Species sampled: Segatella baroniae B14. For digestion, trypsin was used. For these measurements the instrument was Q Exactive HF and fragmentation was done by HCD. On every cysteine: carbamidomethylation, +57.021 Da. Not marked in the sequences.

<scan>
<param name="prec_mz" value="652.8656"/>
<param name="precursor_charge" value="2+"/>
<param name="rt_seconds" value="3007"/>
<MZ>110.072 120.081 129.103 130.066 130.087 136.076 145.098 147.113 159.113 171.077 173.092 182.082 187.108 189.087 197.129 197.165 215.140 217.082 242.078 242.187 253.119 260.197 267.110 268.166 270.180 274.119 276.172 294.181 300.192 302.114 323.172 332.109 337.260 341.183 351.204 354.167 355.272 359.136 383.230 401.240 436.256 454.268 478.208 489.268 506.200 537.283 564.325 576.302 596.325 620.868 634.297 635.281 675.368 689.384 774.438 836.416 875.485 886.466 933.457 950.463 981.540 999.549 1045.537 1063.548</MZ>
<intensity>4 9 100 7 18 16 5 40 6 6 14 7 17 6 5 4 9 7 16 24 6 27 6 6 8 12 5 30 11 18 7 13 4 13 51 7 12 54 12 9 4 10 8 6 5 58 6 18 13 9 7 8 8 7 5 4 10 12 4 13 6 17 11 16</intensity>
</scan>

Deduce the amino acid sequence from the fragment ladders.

The precursor is at m/z 652.8656, its charge is 2+, and its neutral mass is 1303.717 Da.

Beginning at water plus a proton (19.018), read the y ions from the C-terminus:
y1 147.113: +128.095 = K
y2 260.197: +113.084 = L/I
y4 489.268: +229.071 = a gap consistent with D + N
y5 576.302: +87.034 = S
y6 689.384: +113.082 = L/I
y7 836.416: +147.032 = M(+15.99)
y8 950.463: +114.047 = N
y9 1063.548: +113.085 = L/I
From the last y ion up to MH+: 241.18 = a gap consistent with K + L/I

The b-ion series, read from the N-terminus, with a start of 1.007 (one proton):
b2 242.187: +241.180 = a gap consistent with K + L/I
b3 355.272: +113.085 = L/I
b ion 1045.537: +690.265 = a stretch that the mass alone does not identify
How far from the last b ion to MH+ minus water? 241.18 = a gap consistent with K + L/I

These singly charged ions give only part of the sequence: [241.180]LNM[Oxidation]LS[229.071]LK. Any L could be I.

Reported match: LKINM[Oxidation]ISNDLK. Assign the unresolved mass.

Gap 241.180 -> LK (241.179)
Gap 229.071 -> ND (229.070)
Total: 1303.717 Da calculated, 1303.717 Da from the precursor.

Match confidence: near certain
Interpreted peaks:
  147.113 y1
  260.197 y2
  489.268 y4
  576.302 y5
  689.384 y6
  836.416 y7
  950.463 y8
  1063.548 y9
  596.325 y10^2
  242.187 b2
  355.272 b3
  1045.537 b9
  129.103 y1-H2O
  130.087 y1-NH3
  886.466 y8-CH4SO
  999.549 y9-CH4SO
  564.325 y10-CH4SO^2
  337.260 b3-H2O
  981.540 b9-CH4SO
  620.868 prec-CH4SO^2